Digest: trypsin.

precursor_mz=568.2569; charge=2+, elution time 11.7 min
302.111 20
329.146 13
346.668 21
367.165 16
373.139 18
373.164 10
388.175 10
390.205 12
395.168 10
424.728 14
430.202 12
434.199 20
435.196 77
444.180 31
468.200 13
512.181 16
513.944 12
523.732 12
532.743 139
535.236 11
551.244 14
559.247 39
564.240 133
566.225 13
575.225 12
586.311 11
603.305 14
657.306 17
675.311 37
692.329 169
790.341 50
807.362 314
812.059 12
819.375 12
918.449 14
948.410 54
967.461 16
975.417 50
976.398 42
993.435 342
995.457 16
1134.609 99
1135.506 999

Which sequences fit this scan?
1) AAWDKEMER [confident, 99%]

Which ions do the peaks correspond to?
{"int WD": 302.111, "y5++": 346.668, "int DKE": 373.164, "int WDK": 430.202, "y3": 435.196, "b4": 444.180, "y8-H2O++": 523.732, "y8++": 532.743, "prec-H2O++": 559.247, "y4": 564.240, "y5-NH3": 675.311, "y5": 692.329, "y6-NH3": 790.341, "y6": 807.362, "y7-H2O": 975.417, "y7-NH3": 976.398, "y7": 993.435, "prec": 1135.506}